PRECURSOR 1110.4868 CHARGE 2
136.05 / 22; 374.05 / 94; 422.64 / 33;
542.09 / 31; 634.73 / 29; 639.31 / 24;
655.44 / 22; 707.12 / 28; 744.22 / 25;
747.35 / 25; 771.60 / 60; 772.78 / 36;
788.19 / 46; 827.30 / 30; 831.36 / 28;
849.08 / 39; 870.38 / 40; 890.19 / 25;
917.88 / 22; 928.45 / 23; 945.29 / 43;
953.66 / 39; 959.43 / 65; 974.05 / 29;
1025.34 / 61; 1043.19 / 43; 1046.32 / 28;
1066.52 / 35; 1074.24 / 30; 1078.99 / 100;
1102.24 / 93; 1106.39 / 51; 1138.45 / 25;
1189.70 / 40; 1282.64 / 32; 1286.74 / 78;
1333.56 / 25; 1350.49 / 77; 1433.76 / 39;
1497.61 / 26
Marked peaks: 870.38: b7+, 928.45: b16++, 1025.34: y9+, 1138.45: y10+, 1282.64: b11+, 1333.56: y12-NH3+, 1350.49: y12+, 1497.61: y13+
Possible sequences:
* YSVDEEFPDLSAHNNHM[+15.9949]AK (0.90)
Chemical formula: C95H138N26O34S | Calculated mass: 2218.9589 Da | Precursor mass error: +0.0 ppm | Intensity explained: 19% | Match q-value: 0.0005 | Order not fixed by the main ion series: Y1-E6, P8-D9, A12-H16, M17-K19

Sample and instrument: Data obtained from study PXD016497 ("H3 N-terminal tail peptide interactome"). organism=Xenopus laevis. The sample: material: egg extract; extract: biotinylated H3.3 N-terminal tail peptide pull-down, streptavidin beads. The proteins had been digested by trypsin. Fragmentation by HCD; spectra measured on Orbitrap Fusion. Fragment m/z values are accurate only to about 0.5.